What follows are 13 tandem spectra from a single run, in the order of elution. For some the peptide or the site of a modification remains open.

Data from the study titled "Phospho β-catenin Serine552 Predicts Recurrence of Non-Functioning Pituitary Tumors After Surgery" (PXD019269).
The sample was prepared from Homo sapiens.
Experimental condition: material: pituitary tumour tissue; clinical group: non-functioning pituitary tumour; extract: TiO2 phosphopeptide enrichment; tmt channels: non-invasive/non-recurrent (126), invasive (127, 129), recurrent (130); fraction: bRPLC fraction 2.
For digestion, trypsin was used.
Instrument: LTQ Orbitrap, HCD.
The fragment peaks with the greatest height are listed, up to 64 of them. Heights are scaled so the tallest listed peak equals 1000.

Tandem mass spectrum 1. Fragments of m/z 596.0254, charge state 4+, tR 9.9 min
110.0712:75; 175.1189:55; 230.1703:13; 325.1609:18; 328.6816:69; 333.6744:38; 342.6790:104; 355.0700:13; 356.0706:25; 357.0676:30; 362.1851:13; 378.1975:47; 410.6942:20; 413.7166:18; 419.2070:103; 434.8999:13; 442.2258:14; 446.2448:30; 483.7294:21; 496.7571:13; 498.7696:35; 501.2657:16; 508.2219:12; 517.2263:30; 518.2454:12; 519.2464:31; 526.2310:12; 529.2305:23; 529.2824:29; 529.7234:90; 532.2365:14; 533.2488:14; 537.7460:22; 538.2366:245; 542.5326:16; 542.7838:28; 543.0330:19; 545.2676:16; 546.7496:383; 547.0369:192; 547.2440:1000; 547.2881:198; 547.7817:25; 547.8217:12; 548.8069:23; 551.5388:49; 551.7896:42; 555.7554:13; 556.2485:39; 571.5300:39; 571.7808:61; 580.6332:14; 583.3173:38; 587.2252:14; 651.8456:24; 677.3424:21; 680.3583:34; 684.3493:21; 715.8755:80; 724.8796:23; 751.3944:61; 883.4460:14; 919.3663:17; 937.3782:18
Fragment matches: immonium H = 110.0712; y1 = 175.1189; intact tag = 230.1703; b4-H2O 2+ = 333.6744; b4 2+ = 342.6790; b5 2+ = 378.1975; b6 2+ = 413.7166; b7 2+ = 442.2258; b2 = 446.2448; b3-H2O = 529.2824; b9-H3PO4 2+ = 545.2676; b3 = 547.2881; y7-H3PO4 2+ = 548.8069; precursor-H3PO4 4+ = 571.5300; precursor-H3PO4 4+ M+1 = 571.7808; b4 = 684.3493; b7 = 883.4460
Assignment: [+229.1629]-SETHAAGHS[+79.9663]QEK[+229.1629]THS[+79.9663]R
Posterior probability: 0.70
Other candidates: [+229.1629]-SETHAAGHS[+79.9663]QEK[+229.1629]T[+79.9663]HSR - 0.30
Localization is not certain.
Observed mass: 2380.072 Da

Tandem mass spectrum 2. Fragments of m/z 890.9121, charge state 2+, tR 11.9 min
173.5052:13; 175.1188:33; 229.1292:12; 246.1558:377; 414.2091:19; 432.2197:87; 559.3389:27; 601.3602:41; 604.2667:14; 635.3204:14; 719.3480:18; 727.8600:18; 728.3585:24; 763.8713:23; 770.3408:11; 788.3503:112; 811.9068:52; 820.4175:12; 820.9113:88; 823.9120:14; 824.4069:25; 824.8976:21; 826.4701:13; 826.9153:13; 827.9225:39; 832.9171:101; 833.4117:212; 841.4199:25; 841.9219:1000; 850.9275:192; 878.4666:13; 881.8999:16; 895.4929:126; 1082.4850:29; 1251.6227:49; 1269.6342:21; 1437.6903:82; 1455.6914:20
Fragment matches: y1 = 175.1188; y2-NH3 = 229.1292; y2 = 246.1558; y4-H2O = 414.2091; y4 = 432.2197; b4 = 601.3602; y6 = 604.2667; b13-H3PO4 2+ = 719.3480; y8-H2O = 770.3408; y8 = 788.3503; b6 = 826.4701; precursor-H3PO4 2+ = 841.9219; precursor-H2O 2+ = 881.8999; b7-H3PO4 = 895.4929; y11-H3PO4 = 1082.4850; b11-H3PO4 = 1251.6227; b13-H3PO4 = 1437.6903
Assignment: [+229.1629]-AGSRPQS[+79.9663]PSGDADAR
Posterior probability: 0.99
Modifications: a TMT 6/10/11-plex tag on the N-terminus and phosphorylation on S7
Bonds covered: 7 of 14
Observed mass: 1779.810 Da

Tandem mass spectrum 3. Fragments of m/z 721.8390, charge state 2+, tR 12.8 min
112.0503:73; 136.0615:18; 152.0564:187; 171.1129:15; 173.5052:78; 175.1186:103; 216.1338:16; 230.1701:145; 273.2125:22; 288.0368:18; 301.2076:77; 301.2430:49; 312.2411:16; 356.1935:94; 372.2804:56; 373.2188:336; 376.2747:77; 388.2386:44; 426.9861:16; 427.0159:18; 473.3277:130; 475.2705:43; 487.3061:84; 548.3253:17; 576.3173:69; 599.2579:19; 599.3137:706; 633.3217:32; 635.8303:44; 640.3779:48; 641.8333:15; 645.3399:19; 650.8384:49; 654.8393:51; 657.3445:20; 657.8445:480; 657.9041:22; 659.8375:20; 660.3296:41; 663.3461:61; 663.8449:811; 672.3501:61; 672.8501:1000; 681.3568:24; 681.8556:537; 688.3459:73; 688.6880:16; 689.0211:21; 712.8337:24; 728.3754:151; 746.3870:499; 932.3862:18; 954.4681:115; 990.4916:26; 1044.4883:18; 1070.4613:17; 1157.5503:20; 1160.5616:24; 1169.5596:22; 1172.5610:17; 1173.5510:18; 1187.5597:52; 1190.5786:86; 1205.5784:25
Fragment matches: y1 = 175.1186; intact tag = 230.1701; a1 = 273.2125; b1 = 301.2076; y3-NH3 = 356.1935; y3 = 373.2188; b2 = 388.2386; b3 = 475.2705; a4 = 548.3253; b4 = 576.3173; y5 = 599.3137; b5-H2O = 645.3399; b5 = 663.3461; precursor-H3PO4 2+ = 672.8501; precursor-H2O 2+ = 712.8337; b6-H3PO4 = 746.3870; y10-H3PO4 = 1044.4883; b8 = 1070.4613
Assignment: [+229.1629]-ASSTST[+79.9663]PEPTR
Posterior probability: 0.95
Modifications: a TMT 6/10/11-plex tag on the N-terminus and phosphorylation on T6
Bonds covered: 8 of 10
Observed mass: 1441.663 Da

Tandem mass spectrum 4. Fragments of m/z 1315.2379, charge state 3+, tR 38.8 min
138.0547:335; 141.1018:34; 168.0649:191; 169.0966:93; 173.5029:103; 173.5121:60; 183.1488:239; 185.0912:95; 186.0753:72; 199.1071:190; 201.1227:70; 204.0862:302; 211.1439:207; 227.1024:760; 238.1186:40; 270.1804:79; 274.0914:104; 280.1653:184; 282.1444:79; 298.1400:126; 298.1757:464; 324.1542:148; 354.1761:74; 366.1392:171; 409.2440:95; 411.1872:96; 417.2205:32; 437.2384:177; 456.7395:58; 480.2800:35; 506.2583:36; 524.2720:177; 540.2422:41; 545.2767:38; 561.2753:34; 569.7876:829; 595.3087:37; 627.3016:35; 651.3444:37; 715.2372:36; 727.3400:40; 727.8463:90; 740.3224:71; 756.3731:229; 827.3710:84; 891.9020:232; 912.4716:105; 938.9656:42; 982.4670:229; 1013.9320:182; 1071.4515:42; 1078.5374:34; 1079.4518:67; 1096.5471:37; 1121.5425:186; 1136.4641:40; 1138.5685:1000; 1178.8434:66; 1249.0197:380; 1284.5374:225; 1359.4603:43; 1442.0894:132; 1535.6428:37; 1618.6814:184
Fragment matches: int AP-CO = 141.1018; int AP = 169.0966; int PL-CO = 183.1488; b2 = 185.0912; int PE-CO = 199.1071; int LS = 201.1227; int PL = 211.1439; int PE = 227.1024; int PLS-H2O = 280.1653; b3 = 282.1444; int APE = 298.1400; int PLS = 298.1757; int PEP = 324.1542; int PAGGA = 354.1761; b4 = 411.1872; y5 = 417.2205; int PEPL = 437.2384; y10 2+ = 456.7395; int PEPLS = 524.2720; y7 = 545.2767; y12-NH3 2+ = 561.2753; y12 2+ = 569.7876; y13 2+ = 627.3016; int PEEDED = 715.2372; y15 2+ = 727.3400; y9 = 756.3731; y18 2+ = 891.9020; y10 = 912.4716; y20 2+ = 1013.9320; y21 2+ = 1071.4515; y12-NH3 = 1121.5425; y12 = 1138.5685; y24 2+ = 1249.0197; y25 2+ = 1284.5374; y28 2+ = 1442.0894; y33 2+ = 1618.6814
Assignment: [+42.0106]-AAPEPLSPAGGAGEEAPEEDEDEAEAEDPERPNAGAGGGR
Posterior probability: 0.85
Other candidates: [+42.0106]-AAPELPSPAGGAGEEAPEEDEDEAEAEDPERPNAGAGGGR - 0.05
The peaks leave doubt about the order of one residue pair.
Modifications: acetylation on the N-terminus
Bonds covered: 17 of 39
Observed mass: 3942.692 Da

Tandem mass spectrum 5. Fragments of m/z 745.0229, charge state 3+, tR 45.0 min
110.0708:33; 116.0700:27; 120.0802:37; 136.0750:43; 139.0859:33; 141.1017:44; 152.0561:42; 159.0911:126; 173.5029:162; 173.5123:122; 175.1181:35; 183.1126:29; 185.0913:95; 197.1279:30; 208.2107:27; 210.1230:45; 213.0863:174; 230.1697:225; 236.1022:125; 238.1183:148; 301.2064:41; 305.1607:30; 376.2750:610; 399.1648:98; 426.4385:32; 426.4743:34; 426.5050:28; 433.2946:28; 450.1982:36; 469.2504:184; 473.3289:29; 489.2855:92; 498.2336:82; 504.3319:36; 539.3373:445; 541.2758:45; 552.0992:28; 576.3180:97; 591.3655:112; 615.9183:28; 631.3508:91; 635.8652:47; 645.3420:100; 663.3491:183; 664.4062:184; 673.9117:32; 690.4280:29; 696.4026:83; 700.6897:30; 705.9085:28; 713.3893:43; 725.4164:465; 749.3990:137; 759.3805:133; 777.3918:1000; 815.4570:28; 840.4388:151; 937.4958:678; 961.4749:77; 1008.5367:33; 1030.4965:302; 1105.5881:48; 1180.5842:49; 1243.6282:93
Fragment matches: immonium Y = 136.0750; immonium W = 159.0911; int PS = 185.0913; int PD = 213.0863; intact tag = 230.1697; b1 = 301.2064; y1 = 376.2750; int PDW = 399.1648; y5 2+ = 469.2504; b3 = 489.2855; y2 = 539.3373; b4 = 576.3180; b5-H2O = 645.3420; b5 = 663.3491; y3 = 725.4164; a6 = 749.3990; b6-H2O = 759.3805; b6 = 777.3918; y4 = 840.4388; y5 = 937.4958; b8 = 961.4749; y6 = 1008.5367; b9-H3PO4 = 1030.4965; y7 = 1105.5881
Assignment: [+229.1629]-ATSSSNPSS[+79.9663]PAPDWYK[+229.1629]
Posterior probability: 0.98
Modifications: a TMT 6/10/11-plex tag on the N-terminus, phosphorylation on S9 and a TMT 6/10/11-plex tag on K16
Bonds covered: 13 of 15
Observed mass: 2232.047 Da

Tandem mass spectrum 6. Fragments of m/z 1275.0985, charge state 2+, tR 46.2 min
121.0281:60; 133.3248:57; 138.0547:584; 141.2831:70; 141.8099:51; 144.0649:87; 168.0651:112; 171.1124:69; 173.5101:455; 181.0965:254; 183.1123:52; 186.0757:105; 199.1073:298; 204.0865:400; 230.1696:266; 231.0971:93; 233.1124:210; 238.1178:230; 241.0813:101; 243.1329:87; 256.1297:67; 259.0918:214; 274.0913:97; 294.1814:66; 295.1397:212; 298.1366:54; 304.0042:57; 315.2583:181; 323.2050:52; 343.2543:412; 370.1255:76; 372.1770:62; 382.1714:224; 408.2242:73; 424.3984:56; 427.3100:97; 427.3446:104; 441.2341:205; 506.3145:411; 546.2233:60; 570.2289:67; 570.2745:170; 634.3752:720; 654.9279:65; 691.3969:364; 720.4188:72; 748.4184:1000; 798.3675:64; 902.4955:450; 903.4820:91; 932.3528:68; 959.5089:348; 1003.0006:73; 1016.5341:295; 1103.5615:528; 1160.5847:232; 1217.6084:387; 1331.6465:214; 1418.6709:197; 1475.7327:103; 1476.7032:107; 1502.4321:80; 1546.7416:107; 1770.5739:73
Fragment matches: int PT-CO = 171.1124; int PT-H2O = 181.0965; int PT = 199.1073; intact tag = 230.1696; int EE-CO = 231.0971; y2 = 233.1124; int GPT-H2O = 238.1178; int EE-H2O = 241.0813; int IE = 243.1329; int GPT = 256.1297; int EE = 259.0918; a1 = 315.2583; b1 = 343.2543; int IEE = 372.1770; int PTIE = 441.2341; b2 = 506.3145; int PTIEE = 570.2745; b3 = 634.3752; b4 = 691.3969; a5 = 720.4188; b5 = 748.4184; b7 = 902.4955; b8 = 959.5089; b9 = 1016.5341; b10 = 1103.5615; b11 = 1160.5847; b12 = 1217.6084; b14 = 1331.6465; b15 = 1418.6709; b17 = 1546.7416
Assignment: [+229.1629]-LYQGGPGGGSGGGGSGASGGPTIEEVD
Posterior probability: 0.99
Modifications: a TMT 6/10/11-plex tag on the N-terminus
Bonds covered: 15 of 26
Observed mass: 2548.182 Da

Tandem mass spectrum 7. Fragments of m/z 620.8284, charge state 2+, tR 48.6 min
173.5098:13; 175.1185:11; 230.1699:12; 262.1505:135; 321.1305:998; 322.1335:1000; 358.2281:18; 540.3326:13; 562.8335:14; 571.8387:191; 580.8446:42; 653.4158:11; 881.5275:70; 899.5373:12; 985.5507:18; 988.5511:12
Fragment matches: y1 = 175.1185; intact tag = 230.1699; y2 = 262.1505; b1 = 358.2281; b3-H3PO4 = 540.3326; precursor-H3PO4 2+ = 571.8387; b4-H3PO4 = 653.4158; b6-H3PO4 = 881.5275
Assignment: [+229.1629]-QLS[+79.9663]LLDSR
Posterior probability: 0.95
Modifications: a TMT 6/10/11-plex tag on the N-terminus and phosphorylation on S3
Bonds covered: 3 of 7
Observed mass: 1239.642 Da

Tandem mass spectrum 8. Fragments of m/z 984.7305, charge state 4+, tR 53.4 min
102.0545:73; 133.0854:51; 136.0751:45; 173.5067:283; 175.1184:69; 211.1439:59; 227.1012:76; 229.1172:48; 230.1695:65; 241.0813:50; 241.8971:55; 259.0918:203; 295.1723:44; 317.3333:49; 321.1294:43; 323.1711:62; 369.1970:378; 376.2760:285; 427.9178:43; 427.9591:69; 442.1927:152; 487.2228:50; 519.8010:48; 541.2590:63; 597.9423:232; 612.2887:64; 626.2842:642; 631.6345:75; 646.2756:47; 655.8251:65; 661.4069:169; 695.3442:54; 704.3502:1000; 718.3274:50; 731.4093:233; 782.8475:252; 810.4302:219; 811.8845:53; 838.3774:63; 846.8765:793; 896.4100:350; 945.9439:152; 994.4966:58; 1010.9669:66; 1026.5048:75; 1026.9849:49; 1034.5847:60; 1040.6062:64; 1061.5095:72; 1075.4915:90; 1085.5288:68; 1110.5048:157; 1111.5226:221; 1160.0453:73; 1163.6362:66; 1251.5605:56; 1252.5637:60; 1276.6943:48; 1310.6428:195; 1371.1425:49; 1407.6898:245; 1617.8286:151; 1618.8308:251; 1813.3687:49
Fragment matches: immonium E = 102.0545; y1 = 175.1184; int PL = 211.1439; int PE = 227.1012; int VE = 229.1172; intact tag = 230.1695; int EE-H2O = 241.0813; int EE = 259.0918; int PPQ = 323.1711; y3 = 369.1970; int PSEQ = 442.1927; int PSEQV = 541.2590; y5 = 612.2887; b8 2+ = 626.2842; y12 2+ = 655.8251; y13-H2O 2+ = 695.3442; y13 2+ = 704.3502; b10 2+ = 718.3274; b11 2+ = 782.8475; b5-H3PO4 = 810.4302; b12 2+ = 846.8765; b13 2+ = 896.4100; b14 2+ = 945.9439; b17-H3PO4 2+ = 1061.5095; y10 = 1085.5288; b17 2+ = 1110.5048; b18 2+ = 1160.0453; b8 = 1251.5605; b8 M+1 = 1252.5637; y12 = 1310.6428; y13 = 1407.6898; y15 = 1617.8286; y15 M+1 = 1618.8308
Assignment: [+229.1629]-ERPES[+79.9663]PM[+15.9949]VPSEQVVEEAVPLPPQALTTSQDGHR
Posterior probability: 0.90
Modifications: a TMT 6/10/11-plex tag on the N-terminus, phosphorylation on S5 and oxidation on M7
Bonds covered: 14 of 32
Observed mass: 3934.893 Da

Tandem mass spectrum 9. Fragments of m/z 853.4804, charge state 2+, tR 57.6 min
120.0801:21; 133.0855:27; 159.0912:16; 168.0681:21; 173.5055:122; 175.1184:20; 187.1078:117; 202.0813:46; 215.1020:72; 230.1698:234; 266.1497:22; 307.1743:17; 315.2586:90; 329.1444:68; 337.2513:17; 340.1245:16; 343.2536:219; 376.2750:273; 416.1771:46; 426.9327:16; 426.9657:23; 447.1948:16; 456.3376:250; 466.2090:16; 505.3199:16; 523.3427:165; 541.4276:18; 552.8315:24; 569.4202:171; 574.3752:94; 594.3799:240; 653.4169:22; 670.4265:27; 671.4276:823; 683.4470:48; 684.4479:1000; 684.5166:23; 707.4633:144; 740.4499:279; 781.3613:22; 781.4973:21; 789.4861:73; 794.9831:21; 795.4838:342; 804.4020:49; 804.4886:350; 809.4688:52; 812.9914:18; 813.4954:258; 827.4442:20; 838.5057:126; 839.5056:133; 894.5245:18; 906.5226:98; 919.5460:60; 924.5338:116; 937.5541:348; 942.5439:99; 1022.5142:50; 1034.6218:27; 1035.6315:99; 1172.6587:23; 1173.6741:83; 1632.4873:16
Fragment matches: intact tag = 230.1698; a1 = 315.2586; b1 = 343.2536; y1 = 376.2750; b2 = 456.3376; a3 = 541.4276; b3 = 569.4202; y3 = 574.3752; y4-H2O = 653.4169; y4 = 671.4276; b4 = 684.4479; y5-H3PO4 = 740.4499; b5 = 781.4973; precursor-H3PO4 2+ = 804.4886; y7-H3PO4 = 924.5338; b7-H3PO4 = 937.5541; y7 = 1022.5142
Assignment: [+229.1629]-LLLDPSS[+79.9663]PPTK[+229.1629]
Posterior probability: 0.98
Modifications: a TMT 6/10/11-plex tag on the N-terminus, phosphorylation on S7 and a TMT 6/10/11-plex tag on K11
Bonds covered: 8 of 10
Observed mass: 1704.946 Da

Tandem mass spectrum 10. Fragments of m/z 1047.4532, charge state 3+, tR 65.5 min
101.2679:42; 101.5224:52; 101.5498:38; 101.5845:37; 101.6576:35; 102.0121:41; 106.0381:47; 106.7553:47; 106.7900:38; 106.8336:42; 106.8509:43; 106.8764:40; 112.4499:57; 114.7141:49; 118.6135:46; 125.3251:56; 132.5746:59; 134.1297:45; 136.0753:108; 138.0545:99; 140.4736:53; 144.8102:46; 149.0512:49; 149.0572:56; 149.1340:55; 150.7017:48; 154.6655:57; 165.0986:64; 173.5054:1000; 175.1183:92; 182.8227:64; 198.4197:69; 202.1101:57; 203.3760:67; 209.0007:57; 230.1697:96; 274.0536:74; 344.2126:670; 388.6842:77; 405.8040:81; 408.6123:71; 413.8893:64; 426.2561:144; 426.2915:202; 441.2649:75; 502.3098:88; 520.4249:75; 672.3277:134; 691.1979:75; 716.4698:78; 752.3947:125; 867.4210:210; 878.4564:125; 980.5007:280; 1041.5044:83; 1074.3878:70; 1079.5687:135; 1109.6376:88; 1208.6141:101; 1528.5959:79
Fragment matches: immonium Y = 136.0753; y1 = 175.1183; intact tag = 230.1697; b1 = 344.2126; b2 = 441.2649; y6 = 752.3947; y7 = 867.4210; b6 = 878.4564; y8 = 980.5007; b7 = 1041.5044; y9 = 1079.5687; y10 = 1208.6141
Assignment: [+229.1629]-NPPPQDYES[+79.9663]DDDSYEVLDLTEYAR
Posterior probability: 0.35
Other candidates: [+229.1629]-NPPPQDYESDDDS[+79.9663]YEVLDLTEYAR - 0.30; [+229.1629]-NPPPQDYESDDDSY[+79.9663]EVLDLTEYAR - 0.10; [+229.1629]-NPPPQDY[+79.9663]ESDDDSYEVLDLTEYAR - 0.10
Localization is not certain.
Observed mass: 3139.338 Da

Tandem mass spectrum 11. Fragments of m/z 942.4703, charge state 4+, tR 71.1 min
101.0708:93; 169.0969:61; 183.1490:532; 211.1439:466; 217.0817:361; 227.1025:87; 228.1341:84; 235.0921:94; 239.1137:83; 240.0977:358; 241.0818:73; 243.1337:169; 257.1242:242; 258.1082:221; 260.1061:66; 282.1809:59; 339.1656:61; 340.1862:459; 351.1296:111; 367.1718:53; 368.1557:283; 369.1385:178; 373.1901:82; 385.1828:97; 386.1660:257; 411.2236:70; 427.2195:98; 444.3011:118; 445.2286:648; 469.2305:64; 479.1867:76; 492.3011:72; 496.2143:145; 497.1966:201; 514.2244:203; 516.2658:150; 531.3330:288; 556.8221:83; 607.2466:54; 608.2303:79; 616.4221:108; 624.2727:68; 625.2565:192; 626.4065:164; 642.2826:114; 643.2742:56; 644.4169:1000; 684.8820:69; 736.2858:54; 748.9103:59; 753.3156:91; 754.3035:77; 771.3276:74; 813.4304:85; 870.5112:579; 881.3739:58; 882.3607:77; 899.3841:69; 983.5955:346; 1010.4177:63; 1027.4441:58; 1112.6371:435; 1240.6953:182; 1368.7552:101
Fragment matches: immonium Q = 101.0708; int AP = 169.0969; int LP-CO = 183.1490; int LP = 211.1439; y2-H2O = 217.0817; int PE = 227.1025; int QV = 228.1341; y2 = 235.0921; int EQ-H2O = 240.0977; int EL = 243.1337; int QQ = 257.1242; int EQ = 258.1082; int QM = 260.1061; int LAP = 282.1809; int LPE = 340.1862; int EQQ-H2O = 368.1557; int QML = 373.1901; int QQQ = 385.1828; int EQQ = 386.1660; int APLE = 411.2236; y4-H2O = 427.2195; b2 = 444.3011; y4 = 445.2286; int PELE = 469.2305; int EQQQ = 514.2244; y5 = 516.2658; b3 = 531.3330; a4 = 616.4221; b4-H2O = 626.4065; b4 = 644.4169; b6 = 870.5112; b7 = 983.5955; b8 = 1112.6371; b9 = 1240.6953; b10 = 1368.7552
Assignment: [+229.1629]-TLSLPELEQQQEQQQEQQQEQVQMLAPLES
Posterior probability: 0.90
Modifications: a TMT 6/10/11-plex tag on the N-terminus
Bonds covered: 11 of 29
Observed mass: 3765.852 Da

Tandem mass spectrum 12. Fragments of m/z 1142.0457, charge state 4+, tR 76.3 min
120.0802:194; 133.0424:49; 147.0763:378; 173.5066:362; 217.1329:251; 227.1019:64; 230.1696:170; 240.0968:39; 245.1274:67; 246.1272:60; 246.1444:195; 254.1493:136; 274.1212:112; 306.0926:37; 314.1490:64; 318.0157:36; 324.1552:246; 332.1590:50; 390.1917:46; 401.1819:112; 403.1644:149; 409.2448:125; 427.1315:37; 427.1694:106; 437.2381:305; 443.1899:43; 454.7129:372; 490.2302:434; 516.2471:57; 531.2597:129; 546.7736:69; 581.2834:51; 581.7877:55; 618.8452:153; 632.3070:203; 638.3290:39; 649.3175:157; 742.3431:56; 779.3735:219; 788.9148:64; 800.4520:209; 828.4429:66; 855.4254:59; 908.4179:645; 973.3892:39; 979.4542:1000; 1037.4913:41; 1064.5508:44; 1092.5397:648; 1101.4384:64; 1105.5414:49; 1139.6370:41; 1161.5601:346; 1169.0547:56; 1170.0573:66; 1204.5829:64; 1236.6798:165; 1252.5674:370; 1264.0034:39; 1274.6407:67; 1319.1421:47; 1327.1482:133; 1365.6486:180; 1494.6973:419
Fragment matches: immonium F = 120.0802; immonium C(cam) = 133.0424; y1 = 147.0763; int PF-CO = 217.1329; int EP = 227.1019; intact tag = 230.1696; int PF = 245.1274; int LC[+57.0215]-CO = 246.1272; y2 = 246.1444; int LC[+57.0215] = 274.1212; int PFS-H2O = 314.1490; int PPE = 324.1552; int PFS = 332.1590; int C[+57.0215]IE = 403.1644; int PPEL = 437.2381; int ANEQ = 443.1899; int LC[+57.0215]IE = 516.2471; b3 = 531.2597; b4 = 632.3070; int PPELPD = 649.3175; b5 = 779.3735; int PDVMK[+229.1629] = 800.4520; b6 = 908.4179; b7 = 979.4542; b8 = 1092.5397; b9 = 1252.5674; y23 2+ = 1327.1482; b10 = 1365.6486; b11 = 1494.6973
Assignment: [+229.1629]-ADDTFEALC[+57.0215]IEPFSSPPELPDVMK[+229.1629]PQDSGSSANEQAVQ
Posterior probability: 0.90
Modifications: a TMT 6/10/11-plex tag on the N-terminus, carbamidomethylation on C9 and a TMT 6/10/11-plex tag on K24
Bonds covered: 12 of 37
Observed mass: 4564.154 Da

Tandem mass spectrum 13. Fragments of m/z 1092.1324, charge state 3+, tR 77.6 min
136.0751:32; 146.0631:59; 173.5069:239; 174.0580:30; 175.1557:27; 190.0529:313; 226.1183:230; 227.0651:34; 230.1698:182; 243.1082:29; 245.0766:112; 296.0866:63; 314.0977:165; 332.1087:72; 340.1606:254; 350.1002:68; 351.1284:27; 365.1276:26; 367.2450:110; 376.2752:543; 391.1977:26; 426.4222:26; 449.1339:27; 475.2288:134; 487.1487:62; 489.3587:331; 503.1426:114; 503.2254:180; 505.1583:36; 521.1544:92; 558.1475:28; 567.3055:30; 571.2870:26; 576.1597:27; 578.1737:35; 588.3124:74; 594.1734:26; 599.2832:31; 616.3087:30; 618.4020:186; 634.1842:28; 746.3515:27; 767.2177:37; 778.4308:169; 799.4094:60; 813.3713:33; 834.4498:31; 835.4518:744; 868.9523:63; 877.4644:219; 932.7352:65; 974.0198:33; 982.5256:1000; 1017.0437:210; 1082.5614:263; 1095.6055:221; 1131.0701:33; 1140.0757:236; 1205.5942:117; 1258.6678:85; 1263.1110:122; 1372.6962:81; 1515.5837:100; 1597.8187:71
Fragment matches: immonium Y = 136.0751; b1 = 190.0529; int PQ = 226.1183; int ED-H2O = 227.0651; intact tag = 230.1698; int QN = 243.1082; int ED = 245.0766; int EDS-H2O = 314.0977; int EDS = 332.1087; int PQN = 340.1606; int FGC[+57.0215] = 365.1276; int PLR = 367.2450; y1 = 376.2752; int NYL = 391.1977; int DSMD = 449.1339; y2 = 489.3587; b4-H2O = 503.1426; int PQNY = 503.2254; b4 = 521.1544; int PQNYL = 616.3087; y3 = 618.4020; b5-H2O = 634.1842; b6 = 767.2177; y4 = 778.4308; y11 2+ = 799.4094; y5 = 835.4518; y12-NH3 2+ = 868.9523; y12 2+ = 877.4644; y14-NH3 2+ = 974.0198; y6 = 982.5256; y15-H3PO4 2+ = 1017.0437; y16-H3PO4 2+ = 1082.5614; y7 = 1095.6055; y17-H3PO4 2+ = 1140.0757; y18-H3PO4 2+ = 1205.5942; y8 = 1258.6678; y19-H3PO4 2+ = 1263.1110; y11 = 1597.8187
Assignment: [+42.0106]-M[+15.9949]EDSMDMDMS[+79.9663]PLRPQNYLFGC[+57.0215]ELK[+229.1629]
Posterior probability: 0.55
Other candidates: [+42.0106]-MEDSM[+15.9949]DMDMS[+79.9663]PLRPQNYLFGC[+57.0215]ELK[+229.1629] - 0.45
Localization is not certain.
Observed mass: 3273.375 Da